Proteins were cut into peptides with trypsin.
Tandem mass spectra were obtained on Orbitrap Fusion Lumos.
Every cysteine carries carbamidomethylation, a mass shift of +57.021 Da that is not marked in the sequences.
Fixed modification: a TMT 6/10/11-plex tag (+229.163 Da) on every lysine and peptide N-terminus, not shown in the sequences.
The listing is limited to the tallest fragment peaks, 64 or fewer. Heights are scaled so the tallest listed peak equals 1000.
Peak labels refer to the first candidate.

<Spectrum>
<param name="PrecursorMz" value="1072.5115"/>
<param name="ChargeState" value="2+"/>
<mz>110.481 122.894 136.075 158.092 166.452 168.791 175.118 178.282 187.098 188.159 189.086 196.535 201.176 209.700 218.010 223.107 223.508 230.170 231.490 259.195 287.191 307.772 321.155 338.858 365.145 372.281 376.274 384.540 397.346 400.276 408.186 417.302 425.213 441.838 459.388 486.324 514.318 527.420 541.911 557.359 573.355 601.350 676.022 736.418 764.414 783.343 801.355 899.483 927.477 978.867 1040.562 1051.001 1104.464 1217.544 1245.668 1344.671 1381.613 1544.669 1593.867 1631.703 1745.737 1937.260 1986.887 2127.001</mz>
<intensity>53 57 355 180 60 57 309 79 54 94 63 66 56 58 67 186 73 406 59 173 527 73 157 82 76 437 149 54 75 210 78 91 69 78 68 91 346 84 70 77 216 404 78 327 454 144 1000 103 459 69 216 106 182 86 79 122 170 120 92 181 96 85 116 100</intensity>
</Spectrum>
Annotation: y1 = 175.118 | y3 = 425.213 | y7 = 801.355 | y10 = 1104.464 | y11 = 1217.544 | b1 = 287.191 | b2 = 400.276 | b3 = 514.318 | b4 = 601.350 | b5 = 764.414 | b6 = 927.477 | b7 = 1040.562 | y1-NH3 = 158.092 | y2-NH3 = 321.155 | y3-NH3 = 408.186 | y7-H2O = 783.343 | a1 = 259.195 | a2 = 372.281 | a3 = 486.324 | a4 = 573.355 | a5 = 736.418 | a6 = 899.483 | internal TS = 189.086 | internal NSY = 365.145 | imm(Y) = 136.075 | whole tag = 230.170
Top hit: GINSYYLTSDGSTMSYR 99%
Mods: only the fixed ones
Bond coverage: 10 of 16
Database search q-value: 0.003
Order taken from the database: T8-D10, G11-M14, S15-Y16